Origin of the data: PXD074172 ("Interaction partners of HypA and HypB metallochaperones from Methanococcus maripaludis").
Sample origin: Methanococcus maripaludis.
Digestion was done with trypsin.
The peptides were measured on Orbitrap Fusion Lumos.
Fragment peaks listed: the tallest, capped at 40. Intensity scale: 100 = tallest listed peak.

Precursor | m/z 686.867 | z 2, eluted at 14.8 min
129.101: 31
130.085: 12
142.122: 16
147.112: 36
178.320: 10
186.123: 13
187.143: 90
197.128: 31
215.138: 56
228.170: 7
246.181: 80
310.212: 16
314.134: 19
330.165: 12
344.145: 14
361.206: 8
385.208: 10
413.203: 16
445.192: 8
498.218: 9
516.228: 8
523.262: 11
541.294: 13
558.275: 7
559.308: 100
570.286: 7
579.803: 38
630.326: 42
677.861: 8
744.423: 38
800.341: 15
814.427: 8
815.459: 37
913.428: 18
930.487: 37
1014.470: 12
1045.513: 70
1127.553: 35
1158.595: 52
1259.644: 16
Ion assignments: 147.11 is y1 +K, 246.18 is y2 +V, 361.21 is y3 +D, 559.31 is y5 +PT, 744.42 is y7 +GK, 815.46 is y8 +A, 930.49 is y9 +D, 1045.51 is y10 +D, 523.26 is y10(2+), 1158.60 is y11 +L, 579.80 is y11(2+), 1259.64 is y12 +T, 630.33 is y12(2+), 215.14 is b2 +IT, 558.28 is b5 +LDD, 814.43 is b8 +AGK, 1127.55 is b11 +PTD, 129.10 is y1-18, 130.09 is y1-17, 228.17 is y2-18, 541.29 is y5-18, 197.13 is b2-18, 310.21 is b3-18, 187.14 is a2, 677.86 is prec-18(2+), 186.12 is internal GK, 314.13 is internal PTD, 330.17 is internal TLD, 344.15 is internal LDD, 413.20 is internal PTDV, 445.19 is internal TLDD
What it could be:
- ITLDDAGKPTDVK (confidence 99%)
Formula: C59H101N15O22 | Monoisotopic mass: 1371.7246 Da | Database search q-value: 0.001 | Observed mass: 1371.719 Da